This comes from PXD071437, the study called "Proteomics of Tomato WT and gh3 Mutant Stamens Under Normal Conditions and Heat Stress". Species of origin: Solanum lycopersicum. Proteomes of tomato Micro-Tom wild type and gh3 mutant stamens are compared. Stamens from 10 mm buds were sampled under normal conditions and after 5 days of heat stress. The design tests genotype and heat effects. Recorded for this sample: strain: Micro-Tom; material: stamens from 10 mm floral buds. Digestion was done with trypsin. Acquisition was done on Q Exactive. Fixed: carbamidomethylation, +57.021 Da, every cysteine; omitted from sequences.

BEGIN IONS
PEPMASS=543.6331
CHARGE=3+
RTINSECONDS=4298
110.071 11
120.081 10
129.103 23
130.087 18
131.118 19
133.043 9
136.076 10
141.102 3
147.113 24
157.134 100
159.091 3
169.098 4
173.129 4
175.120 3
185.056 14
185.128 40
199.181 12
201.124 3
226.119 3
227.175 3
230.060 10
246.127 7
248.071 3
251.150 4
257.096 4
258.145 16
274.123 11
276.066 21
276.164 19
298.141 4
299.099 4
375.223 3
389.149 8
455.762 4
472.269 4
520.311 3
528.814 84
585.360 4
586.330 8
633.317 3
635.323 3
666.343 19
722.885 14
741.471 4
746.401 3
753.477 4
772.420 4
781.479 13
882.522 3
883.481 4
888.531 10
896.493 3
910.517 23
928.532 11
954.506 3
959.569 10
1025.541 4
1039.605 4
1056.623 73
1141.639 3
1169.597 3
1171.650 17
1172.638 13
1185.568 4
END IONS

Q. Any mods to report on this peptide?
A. Negative.

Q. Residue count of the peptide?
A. Length: 14 residues.

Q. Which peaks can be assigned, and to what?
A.
147.113  y1 +K
375.223  y3 +VE
585.360  y5 +PL
888.531  y7 +FR
959.569  y8 +A
1056.623  y9 +P
528.814  y9^2
1171.650  y10 +D
586.330  y10^2
666.343  y11^2 +C
722.885  y12^2 +L
185.128  b2 +AL
129.103  y1-18
130.087  y1-17
258.145  y2-18
157.134  a2
141.102  internal PA-28
169.098  internal PA
199.181  internal LL-28
227.175  internal LL
246.127  internal LC-28
248.071  internal CD-28
274.123  internal LC
276.066  internal CD
389.149  internal LCD
472.269  internal PAFR
120.081  Imm-F
133.043  Imm-C(cam)

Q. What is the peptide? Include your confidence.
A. ALLCDPAFRPLVEK (confidence 0.99)

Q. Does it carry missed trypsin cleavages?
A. Zero.

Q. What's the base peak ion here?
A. The signal at m/z 157.134 is annotated a2: the first 2 residues (AL), charge 1+, minus CO.